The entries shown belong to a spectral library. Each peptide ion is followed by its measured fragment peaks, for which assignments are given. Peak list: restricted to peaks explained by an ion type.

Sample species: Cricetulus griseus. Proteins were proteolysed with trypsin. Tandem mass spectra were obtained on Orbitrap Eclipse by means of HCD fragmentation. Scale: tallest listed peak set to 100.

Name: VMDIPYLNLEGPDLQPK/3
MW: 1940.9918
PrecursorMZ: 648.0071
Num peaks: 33
200.139 11 internal-LN-CO
201.124 26 internal-DI-CO
203.121 32 a2
215.139 10 internal-LE-CO
228.135 25 internal-LN
229.119 9 internal-DI
231.116 17 b2
233.129 14 internal-PY-CO
243.134 11 internal-LE
244.166 49 y2
261.124 26 internal-PY
270.109 9 internal-GPD
326.172 8 internal-DIP
346.144 55 b3
349.199 26 y6²⁺
355.198 9 y3-NH3
374.208 15 internal-IPY
431.233 20 a4
459.228 20 b4
485.308 17 y4
488.251 23 internal-PYLN
600.337 9 y5
601.336 11 internal-PYLNL
697.390 35 y6
719.345 18 b6
730.377 13 internal-PYLNLE
742.392 14 y13²⁺
754.411 100 y7
865.444 15 y8-H2O
883.453 48 y8
946.470 24 b8
996.538 17 y9
1110.579 19 y10
Reliability: 99%

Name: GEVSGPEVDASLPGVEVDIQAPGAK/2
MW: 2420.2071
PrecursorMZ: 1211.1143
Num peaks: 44
187.071 3 b2
226.119 4 internal-APG
227.103 10 internal-PE
244.129 3 internal-VSG
275.172 3 y3
284.124 6 internal-GPE
286.140 4 b3
326.171 8 internal-PEV
371.157 7 internal-SGPE
372.225 42 y4
373.172 3 b4
383.193 9 internal-GPEV
441.199 10 internal-PEVD
443.262 16 y5
482.262 5 internal-PGVEV
512.236 4 internal-PEVDA
554.296 4 y6-NH3
571.321 12 y6
597.289 11 internal-PGVEVD
628.294 2 a7
638.279 10 b7-H2O
656.290 11 b7
684.405 12 y7
727.363 2 a8
737.348 4 b8-H2O
755.359 7 b8
799.432 10 y8
898.500 6 y9
923.408 2 b10-H2O
941.423 4 b10
1010.445 3 b11-H2O
1027.543 11 y10
1028.449 3 b11
1123.528 6 b12-H2O
1141.538 4 b12
1183.631 6 y12
1262.675 3 y13-H2O
1280.686 100 y13
1393.768 10 y14
1480.801 12 y15
1551.838 8 y16
1666.865 16 y17
1765.932 3 y18
1766.936 4 y18+i
Reliability: 98%

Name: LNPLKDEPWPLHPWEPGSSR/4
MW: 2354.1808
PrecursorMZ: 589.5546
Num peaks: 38
159.092 14 immonium W
175.119 5 y1
183.150 17 internal-PL-CO
200.140 11 a2
211.108 24 b2-NH3
211.145 10 internal-PL
228.135 40 b2
252.133 10 y5²⁺
256.145 7 internal-PW-CO
284.140 12 internal-PW
339.240 5 internal-PLK
348.204 16 internal-PLH
413.183 5 internal-EPW
454.267 7 internal-PLKD
458.221 28 y8²⁺
503.258 42 y5
517.745 11 y9-H2O²⁺
526.751 19 y9²⁺
583.309 16 internal-PLKDE
631.819 68 y11²⁺
639.981 17 y16³⁺
677.676 7 y17³⁺
680.362 6 internal-PLKDEP
710.026 100 y18³⁺
724.859 8 y12²⁺
748.040 9 y19³⁺
760.379 5 internal-PLHPWE
764.376 8 y13-H2O²⁺
773.384 26 y13²⁺
793.411 7 b7-NH3
818.380 9 y7
828.901 9 y14-H2O²⁺
837.905 5 y14²⁺
895.419 24 y15²⁺
915.433 97 y8
959.467 24 y16²⁺
1052.491 8 y9
1262.628 7 y11
Reliability: 99%

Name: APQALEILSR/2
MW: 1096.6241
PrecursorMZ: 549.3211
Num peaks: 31
141.103 21 a2
169.097 16 b2
172.108 3 internal-QA-CO
173.129 3 internal-LS-CO
175.119 9 y1
198.124 3 internal-PQ-CO
200.103 3 internal-QA
201.124 3 internal-LS
226.119 20 internal-PQ
262.152 9 y2
279.146 4 b3-H2O
297.157 18 b3
340.199 3 a4
368.194 17 b4
375.236 12 y3
410.241 4 internal-PQAL
453.283 5 a5
456.270 19 y8-H2O²⁺
465.275 3 y8²⁺
481.278 6 b5
488.320 19 y4
505.289 16 y9-NH3²⁺
513.802 100 y9²⁺
610.322 4 b6
617.363 37 y5
730.447 43 y6
801.484 72 y7
911.532 3 y8-H2O
912.517 11 y8-NH3
929.542 45 y8
1026.595 3 y9
Reliability: 99%

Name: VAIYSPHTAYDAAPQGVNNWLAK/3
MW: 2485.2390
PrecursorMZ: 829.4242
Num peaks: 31
171.113 12 b2
198.124 4 internal-PQ-CO
218.151 11 y2
226.119 18 internal-PQ
283.141 6 internal-PQG
284.198 8 b3
331.235 5 y3
382.211 4 internal-PQGV
555.293 11 y10-NH3²⁺
563.806 100 y10²⁺
609.796 6 b11²⁺
610.296 9 internal-PQGVNN
631.359 4 y5
645.315 4 b12²⁺
685.298 5 internal-PHTAYD
745.401 13 y6
768.402 3 b7
844.470 7 y7
869.451 3 b8
901.491 41 y8
1012.524 7 y9-NH3
1029.550 10 y9
1102.037 4 y20²⁺
1103.552 5 b10
1109.580 6 y10-NH3
1126.603 65 y10
1218.582 11 b11
1289.618 18 b12
1332.660 4 a13
1342.650 4 b13-H2O
1360.656 53 b13
Reliability: 99%

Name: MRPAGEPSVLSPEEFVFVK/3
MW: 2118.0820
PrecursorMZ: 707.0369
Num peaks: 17
393.250 17 y3
404.692 13 b8-H2O²⁺
454.227 26 b9-H2O²⁺
463.234 27 b9²⁺
497.767 66 y8²⁺
541.285 17 y9²⁺
642.304 37 b6
768.430 14 y6
808.379 40 b8-H2O
826.388 31 b8
832.437 29 y15²⁺
897.465 44 y7
925.458 77 b9
994.526 100 y8
1038.542 27 b10
1125.573 26 b11
1194.642 24 y10
Reliability: 99%